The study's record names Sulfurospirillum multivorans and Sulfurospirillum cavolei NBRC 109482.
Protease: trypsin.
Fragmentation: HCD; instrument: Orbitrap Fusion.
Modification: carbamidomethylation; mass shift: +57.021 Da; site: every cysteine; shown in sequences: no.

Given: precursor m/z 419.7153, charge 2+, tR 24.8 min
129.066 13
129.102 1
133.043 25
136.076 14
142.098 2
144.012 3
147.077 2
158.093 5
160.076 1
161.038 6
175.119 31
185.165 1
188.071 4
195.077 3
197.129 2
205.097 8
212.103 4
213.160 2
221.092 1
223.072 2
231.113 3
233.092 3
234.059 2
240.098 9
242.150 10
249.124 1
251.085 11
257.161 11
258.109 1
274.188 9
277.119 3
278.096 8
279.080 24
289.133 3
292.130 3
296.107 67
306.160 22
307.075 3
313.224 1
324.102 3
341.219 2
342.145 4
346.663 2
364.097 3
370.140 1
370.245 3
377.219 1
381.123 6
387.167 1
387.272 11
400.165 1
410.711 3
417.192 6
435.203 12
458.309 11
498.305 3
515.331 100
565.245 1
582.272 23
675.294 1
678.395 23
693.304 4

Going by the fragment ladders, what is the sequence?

Given a precursor m/z of 419.7153 and a charge of 2+, the neutral mass equals 837.416 Da.

Stepping through the y ions from the C-terminus, beginning from water plus a proton (19.018):
y1 175.119: +156.101 = R
y2 274.188: +99.069 = V
y3 387.272: +113.084 = L/I
y4 458.309: +71.037 = A
y5 515.331: +57.022 = G
y6 678.395: +163.064 = Y
Delta mass, final y ion to intact peptide (MH+): 160.03 = C(+57.02)

b ladder, read from the N-terminal end, beginning with a proton (1.007):
b2 324.102: +323.095 = maybe C(+57.02) + Y; order not shown
b3 381.123: +57.021 = G
b5 565.245: +184.122 = maybe A + L/I; order not shown
Subtract the last b ion from the whole peptide (MH+, less water): 255.17 = maybe R + V; order not shown

The matched peptide reads CYGAIVR and has a calculated mass of 837.417 Da. Caveat: nothing in these steps tells L from I.

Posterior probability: 0.99
Peak annotations: 175.12: y(1); 274.19: y(2); 387.27: y(3); 458.31: y(4); 515.33: y(5); 678.40: y(6); 324.10: b(2); 381.12: b(3); 565.25: b(5); 158.09: y(1)-NH3; 257.16: y(2)-NH3; 370.25: y(3)-NH3; 498.31: y(5)-NH3; 133.04: a(1); 296.11: a(2); 410.71: precursor-H2O++; 129.07: internal GA; 185.17: internal IV-CO; 213.16: internal IV; 221.09: internal YG; 242.15: internal GAI; 292.13: internal YGA; 341.22: internal GAIV; 136.08: imm. Y